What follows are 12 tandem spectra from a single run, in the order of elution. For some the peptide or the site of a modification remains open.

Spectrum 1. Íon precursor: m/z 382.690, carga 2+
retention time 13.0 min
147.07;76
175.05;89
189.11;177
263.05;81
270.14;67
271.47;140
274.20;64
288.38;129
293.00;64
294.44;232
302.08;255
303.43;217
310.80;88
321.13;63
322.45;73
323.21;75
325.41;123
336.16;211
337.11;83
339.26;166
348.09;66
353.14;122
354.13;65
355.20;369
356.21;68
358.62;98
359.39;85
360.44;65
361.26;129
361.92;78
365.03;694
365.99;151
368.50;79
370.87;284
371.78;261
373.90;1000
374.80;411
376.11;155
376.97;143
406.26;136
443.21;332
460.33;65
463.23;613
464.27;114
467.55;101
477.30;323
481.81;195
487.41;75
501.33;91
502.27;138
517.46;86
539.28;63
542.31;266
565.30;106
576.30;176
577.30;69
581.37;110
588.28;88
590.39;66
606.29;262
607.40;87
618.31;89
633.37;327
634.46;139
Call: MGISSNR (likely)
Precursor neutral mass: 763.365 Da
Identified fragments: 175.05 y1, 376.11 y3, 463.23 y4, 576.30 y5, 633.37 y6, 189.11 b2, 302.08 b3, 590.39 b6, 274.20 a3, 373.90 prec-H2O²⁺, 464.27 y4+i, 577.30 y5+i, 634.46 y6+i

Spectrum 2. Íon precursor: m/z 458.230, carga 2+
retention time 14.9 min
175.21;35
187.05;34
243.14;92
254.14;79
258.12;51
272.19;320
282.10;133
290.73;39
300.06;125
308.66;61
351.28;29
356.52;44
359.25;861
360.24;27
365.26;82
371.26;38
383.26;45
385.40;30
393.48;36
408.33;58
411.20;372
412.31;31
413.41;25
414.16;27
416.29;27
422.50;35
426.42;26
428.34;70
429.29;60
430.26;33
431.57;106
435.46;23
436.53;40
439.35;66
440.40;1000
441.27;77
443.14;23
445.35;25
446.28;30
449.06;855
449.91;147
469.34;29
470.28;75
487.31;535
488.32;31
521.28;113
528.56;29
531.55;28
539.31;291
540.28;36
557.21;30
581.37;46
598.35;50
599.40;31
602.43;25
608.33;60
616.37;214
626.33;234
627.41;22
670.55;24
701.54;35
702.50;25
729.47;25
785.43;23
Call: EGIETNPR (very likely)
Theoretical neutral mass: 914.4458 Da
Matched intensity: 45%
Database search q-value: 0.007
Precursor neutral mass: 914.445 Da
Identified fragments: 175.21 y1, 487.31 y4, 616.37 y5, 729.47 y6, 365.26 y6²⁺, 187.05 b2, 300.06 b3, 429.29 b4, 469.34 y4-H2O, 470.28 y4-NH3, 598.35 y5-H2O, 282.10 b3-H2O, 411.20 b4-H2O, 626.33 b6-H2O, 272.19 y2 or a3, 449.06 prec-H2O²⁺, 412.31 b4-H2O+i, 488.32 y4+i, 627.41 b6-H2O+i

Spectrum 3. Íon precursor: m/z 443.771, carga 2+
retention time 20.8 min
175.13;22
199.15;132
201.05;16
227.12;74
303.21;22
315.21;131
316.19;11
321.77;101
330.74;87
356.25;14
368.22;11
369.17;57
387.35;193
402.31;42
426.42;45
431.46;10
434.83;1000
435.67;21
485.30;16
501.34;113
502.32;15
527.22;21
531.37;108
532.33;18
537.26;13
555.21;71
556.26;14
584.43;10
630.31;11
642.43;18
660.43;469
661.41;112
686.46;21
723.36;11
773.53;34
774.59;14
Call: LLEEVKR (very likely)
Theoretical neutral mass: 885.5284 Da
Matched intensity: 79%
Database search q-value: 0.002
Precursor neutral mass: 885.527 Da
Identified fragments: 175.13 y1, 303.21 y2, 402.31 y3, 531.37 y4, 660.43 y5, 330.74 y5²⁺, 773.53 y6, 387.35 y6²⁺, 227.12 b2, 485.30 b4, 321.77 y5-H2O²⁺, 199.15 a2, 434.83 prec-H2O²⁺, 532.33 y4+i, 661.41 y5+i, 774.59 y6+i

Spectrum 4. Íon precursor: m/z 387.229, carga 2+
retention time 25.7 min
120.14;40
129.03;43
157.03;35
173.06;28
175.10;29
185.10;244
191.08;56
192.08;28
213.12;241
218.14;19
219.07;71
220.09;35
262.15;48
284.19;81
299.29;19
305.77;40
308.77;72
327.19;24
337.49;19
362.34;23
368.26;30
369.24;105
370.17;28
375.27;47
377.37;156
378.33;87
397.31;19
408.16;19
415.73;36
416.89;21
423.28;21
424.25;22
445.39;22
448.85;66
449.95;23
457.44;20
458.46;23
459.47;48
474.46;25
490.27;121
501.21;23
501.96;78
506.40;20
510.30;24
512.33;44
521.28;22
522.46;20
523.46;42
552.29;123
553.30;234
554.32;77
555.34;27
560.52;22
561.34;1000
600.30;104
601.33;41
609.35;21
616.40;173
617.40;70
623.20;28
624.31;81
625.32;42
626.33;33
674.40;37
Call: VIAEVSR (likely)
Precursor neutral mass: 772.443 Da
Identified fragments: 175.10 y1, 262.15 y2, 490.27 y4, 561.34 y5, 674.40 y6, 213.12 b2, 284.19 b3, 512.33 b5, 185.10 a2

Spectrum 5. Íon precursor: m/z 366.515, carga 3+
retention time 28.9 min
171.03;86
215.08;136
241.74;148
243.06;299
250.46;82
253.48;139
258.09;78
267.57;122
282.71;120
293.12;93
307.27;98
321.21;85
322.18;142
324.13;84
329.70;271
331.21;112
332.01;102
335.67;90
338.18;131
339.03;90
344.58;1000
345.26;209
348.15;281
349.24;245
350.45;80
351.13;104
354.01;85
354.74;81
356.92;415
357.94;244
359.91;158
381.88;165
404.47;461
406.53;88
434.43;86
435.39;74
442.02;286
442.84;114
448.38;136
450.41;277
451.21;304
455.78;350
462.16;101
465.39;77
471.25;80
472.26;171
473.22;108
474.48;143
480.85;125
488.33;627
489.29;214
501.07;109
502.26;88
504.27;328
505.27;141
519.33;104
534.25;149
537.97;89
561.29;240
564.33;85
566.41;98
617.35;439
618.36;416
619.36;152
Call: unidentified
Precursor neutral mass: 1096.523 Da

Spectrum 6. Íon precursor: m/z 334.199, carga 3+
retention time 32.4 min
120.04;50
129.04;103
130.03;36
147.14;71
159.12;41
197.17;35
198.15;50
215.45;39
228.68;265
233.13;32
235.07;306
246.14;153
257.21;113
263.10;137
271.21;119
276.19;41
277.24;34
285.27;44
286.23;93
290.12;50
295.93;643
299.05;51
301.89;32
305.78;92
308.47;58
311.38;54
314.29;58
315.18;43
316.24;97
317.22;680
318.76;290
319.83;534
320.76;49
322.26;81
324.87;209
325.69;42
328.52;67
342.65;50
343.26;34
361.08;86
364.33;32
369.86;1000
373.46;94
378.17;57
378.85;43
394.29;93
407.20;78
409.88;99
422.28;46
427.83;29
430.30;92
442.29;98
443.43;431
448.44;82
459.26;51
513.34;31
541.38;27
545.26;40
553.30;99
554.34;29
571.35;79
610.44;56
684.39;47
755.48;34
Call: not identified
Precursor neutral mass: 999.575 Da

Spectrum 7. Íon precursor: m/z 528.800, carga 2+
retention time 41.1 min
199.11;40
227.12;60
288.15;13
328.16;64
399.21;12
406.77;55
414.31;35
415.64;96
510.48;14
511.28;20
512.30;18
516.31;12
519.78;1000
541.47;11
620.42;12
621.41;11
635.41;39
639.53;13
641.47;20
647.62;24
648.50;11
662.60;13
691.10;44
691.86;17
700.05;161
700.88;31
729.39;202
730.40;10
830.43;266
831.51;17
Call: unknown
Precursor neutral mass: 1055.585 Da

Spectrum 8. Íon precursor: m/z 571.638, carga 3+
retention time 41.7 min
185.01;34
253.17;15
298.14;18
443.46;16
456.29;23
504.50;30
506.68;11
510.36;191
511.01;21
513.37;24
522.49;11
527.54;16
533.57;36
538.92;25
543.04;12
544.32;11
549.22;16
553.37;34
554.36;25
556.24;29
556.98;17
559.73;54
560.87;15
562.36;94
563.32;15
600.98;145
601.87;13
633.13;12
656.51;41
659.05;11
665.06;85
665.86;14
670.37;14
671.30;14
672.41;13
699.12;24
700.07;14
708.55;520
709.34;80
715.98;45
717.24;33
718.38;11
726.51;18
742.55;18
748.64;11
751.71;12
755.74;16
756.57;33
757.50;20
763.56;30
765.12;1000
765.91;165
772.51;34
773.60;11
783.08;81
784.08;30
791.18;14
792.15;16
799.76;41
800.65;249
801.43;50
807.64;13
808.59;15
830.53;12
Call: IAISQGMQTLHESGLK (near certain)
Theoretical neutral mass: 1711.8927 Da
Matched intensity: 59%
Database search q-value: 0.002
Precursor neutral mass: 1711.892 Da
Identified fragments: 600.98 y11²⁺, 665.06 y12²⁺, 708.55 y13²⁺, 765.12 y14²⁺, 510.36 y14³⁺, 800.65 y15²⁺, 185.01 b2

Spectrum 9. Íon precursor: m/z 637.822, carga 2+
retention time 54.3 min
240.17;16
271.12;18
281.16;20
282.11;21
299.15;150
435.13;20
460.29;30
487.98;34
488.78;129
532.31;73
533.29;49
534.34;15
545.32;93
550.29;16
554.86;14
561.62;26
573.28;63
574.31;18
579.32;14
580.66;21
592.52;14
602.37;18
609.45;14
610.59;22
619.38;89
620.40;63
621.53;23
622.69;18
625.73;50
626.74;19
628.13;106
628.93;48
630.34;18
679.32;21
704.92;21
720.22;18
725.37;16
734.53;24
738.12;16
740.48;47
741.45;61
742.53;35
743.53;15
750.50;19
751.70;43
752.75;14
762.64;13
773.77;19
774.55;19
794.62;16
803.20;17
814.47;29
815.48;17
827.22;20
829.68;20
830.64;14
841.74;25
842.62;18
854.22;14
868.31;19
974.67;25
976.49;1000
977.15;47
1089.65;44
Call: NALPEAEDFLR (very likely)
Theoretical neutral mass: 1273.6303 Da
Matched intensity: 50%
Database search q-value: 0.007
Precursor neutral mass: 1273.629 Da
Identified fragments: 679.32 y5, 976.49 y8, 488.78 y8²⁺, 1089.65 y9, 545.32 y9²⁺, 299.15 b3, 532.31 y4-H2O, 282.11 b3-NH3

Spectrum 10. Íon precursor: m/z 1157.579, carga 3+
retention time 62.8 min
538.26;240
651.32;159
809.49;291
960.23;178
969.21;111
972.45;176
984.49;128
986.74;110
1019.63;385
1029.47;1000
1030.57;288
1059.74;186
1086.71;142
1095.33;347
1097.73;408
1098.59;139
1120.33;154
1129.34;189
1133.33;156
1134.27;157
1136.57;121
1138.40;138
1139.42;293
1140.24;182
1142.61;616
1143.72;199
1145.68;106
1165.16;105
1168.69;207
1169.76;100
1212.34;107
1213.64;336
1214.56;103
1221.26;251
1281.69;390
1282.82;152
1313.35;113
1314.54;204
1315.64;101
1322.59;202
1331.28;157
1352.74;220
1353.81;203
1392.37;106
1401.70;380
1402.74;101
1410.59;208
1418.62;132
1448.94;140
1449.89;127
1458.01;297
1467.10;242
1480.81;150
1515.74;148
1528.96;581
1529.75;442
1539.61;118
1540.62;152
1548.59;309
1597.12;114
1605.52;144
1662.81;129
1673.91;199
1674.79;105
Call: not identified
Precursor neutral mass: 3469.715 Da

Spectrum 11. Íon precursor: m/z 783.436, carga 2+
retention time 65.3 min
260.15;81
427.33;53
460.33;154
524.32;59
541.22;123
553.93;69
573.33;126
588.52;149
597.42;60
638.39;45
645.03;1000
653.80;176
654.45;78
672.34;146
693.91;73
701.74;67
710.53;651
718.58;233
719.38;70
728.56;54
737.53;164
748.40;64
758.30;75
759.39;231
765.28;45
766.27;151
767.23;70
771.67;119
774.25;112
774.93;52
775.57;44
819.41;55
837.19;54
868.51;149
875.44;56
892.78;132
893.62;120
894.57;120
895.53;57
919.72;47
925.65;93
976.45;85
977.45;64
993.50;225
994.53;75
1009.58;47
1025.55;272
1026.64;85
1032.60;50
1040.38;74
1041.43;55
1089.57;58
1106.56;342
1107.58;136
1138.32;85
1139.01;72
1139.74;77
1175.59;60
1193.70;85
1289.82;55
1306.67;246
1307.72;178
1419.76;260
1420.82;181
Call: no reliable match
Precursor neutral mass: 1564.857 Da

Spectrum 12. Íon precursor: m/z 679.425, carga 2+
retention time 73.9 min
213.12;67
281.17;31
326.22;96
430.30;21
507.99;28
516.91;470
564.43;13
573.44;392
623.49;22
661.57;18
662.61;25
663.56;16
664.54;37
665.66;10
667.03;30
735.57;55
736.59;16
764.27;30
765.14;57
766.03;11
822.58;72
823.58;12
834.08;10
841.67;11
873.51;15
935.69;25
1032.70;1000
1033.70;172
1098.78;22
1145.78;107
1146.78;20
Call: unknown
Precursor neutral mass: 1356.835 Da

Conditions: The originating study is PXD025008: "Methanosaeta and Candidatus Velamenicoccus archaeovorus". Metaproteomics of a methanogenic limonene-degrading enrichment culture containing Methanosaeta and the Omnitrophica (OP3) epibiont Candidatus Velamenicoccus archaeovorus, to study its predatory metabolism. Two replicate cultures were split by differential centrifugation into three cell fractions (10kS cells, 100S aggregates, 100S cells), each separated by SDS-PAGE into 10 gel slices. Sample conditions: run type: fraction series; organism: Methanosaeta and Candidatus Velamenicoccus archaeovorus (enrichment culture); material: cells; medium: methanogenic medium with limonene as carbon source; extract: 10 000 S pellet (10kS cells); fraction: gel slice 04. Protease used: trypsin. Note that the data were acquired on LTQ Orbitrap Velos with CID fragmentation. MS2 resolution: low (0.5 m/z tolerance).